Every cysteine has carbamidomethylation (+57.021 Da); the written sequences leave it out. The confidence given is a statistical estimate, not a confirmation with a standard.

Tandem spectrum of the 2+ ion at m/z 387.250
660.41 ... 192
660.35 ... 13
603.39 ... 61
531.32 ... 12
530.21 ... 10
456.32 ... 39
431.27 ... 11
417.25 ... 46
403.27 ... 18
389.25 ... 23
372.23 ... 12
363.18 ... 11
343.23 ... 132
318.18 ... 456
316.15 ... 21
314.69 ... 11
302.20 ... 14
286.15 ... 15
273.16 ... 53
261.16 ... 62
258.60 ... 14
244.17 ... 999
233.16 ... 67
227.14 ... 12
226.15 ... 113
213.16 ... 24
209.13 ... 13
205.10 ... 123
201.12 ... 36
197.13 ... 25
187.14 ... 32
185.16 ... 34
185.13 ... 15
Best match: LGFLVPK
Est. probability: 0.99
Competing matches: none found
Monoisotopic mass: 772.4847 Da | Matched intensity: 89% | Bond coverage: 5 of 6 | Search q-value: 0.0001 | From protein: AB hydrolase-1 domain-containing protein (CTHT_0018080, G0S2Q4) | Residues: 194-200 | Stretches of unproven order: P6-K7
Annotated peaks:
mz,ion
244.17,y2
343.23,y3
456.32,y4
603.39,y5
302.20,y5^2
660.41,y6
318.18,b3
431.27,b4
226.15,y2-H2O
227.14,y2-NH3
403.27,a4
185.16,internal-LV-CO
197.13,internal-VP
205.10,internal-GF
213.16,internal-LV
233.16,internal-FL-CO
261.16,internal-FL
417.25,internal-GFLV

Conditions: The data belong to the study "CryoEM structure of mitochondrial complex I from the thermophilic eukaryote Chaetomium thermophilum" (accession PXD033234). Sample: Thermochaetoides thermophila. Conditions of this sample: material: purified mitochondrial complex I. The digestion used trypsin. Instrument used: Orbitrap Fusion Lumos. Fragmentation used: HCD.